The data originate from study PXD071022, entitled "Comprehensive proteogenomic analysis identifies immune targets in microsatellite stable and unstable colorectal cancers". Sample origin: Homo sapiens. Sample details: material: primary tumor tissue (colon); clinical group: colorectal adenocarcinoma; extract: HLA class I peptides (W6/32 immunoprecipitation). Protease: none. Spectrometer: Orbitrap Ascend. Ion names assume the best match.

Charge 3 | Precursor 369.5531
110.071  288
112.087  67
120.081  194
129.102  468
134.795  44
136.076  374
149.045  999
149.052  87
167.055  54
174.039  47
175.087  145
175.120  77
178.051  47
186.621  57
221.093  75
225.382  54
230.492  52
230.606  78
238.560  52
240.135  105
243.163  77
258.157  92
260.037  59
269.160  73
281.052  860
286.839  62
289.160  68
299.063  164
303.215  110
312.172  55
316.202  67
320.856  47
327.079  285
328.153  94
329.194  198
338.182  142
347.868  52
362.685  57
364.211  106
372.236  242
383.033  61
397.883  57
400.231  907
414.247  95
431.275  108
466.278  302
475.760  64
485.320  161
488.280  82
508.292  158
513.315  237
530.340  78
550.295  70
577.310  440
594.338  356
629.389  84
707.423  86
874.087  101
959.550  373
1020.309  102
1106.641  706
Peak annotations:
- y2, 338.18
- y3, 466.28
- y4, 594.34
- y5, 707.42
- b2, 258.16
- b3, 329.19
- b4, 400.23
- b5, 513.32
- y4-NH3, 577.31
- y4-NH3^2, 289.16
- a4, 372.24
- a5, 485.32
- p, 1106.64
- immonium R-NH3, 112.09
- immonium Y, 136.08
Putative peptide: TRAALQKRY
Match confidence: very strong, 99%
Mass error: +1.7 ppm; Explained intensity: 40%; Bond coverage: 6 of 8; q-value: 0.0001; From protein: Rho-related GTP-binding protein RhoB (RHOB, P62745); Taxon: Homo sapiens; Observed mass: 1105.637 Da; Order taken from the database: T1-R2, R8-Y9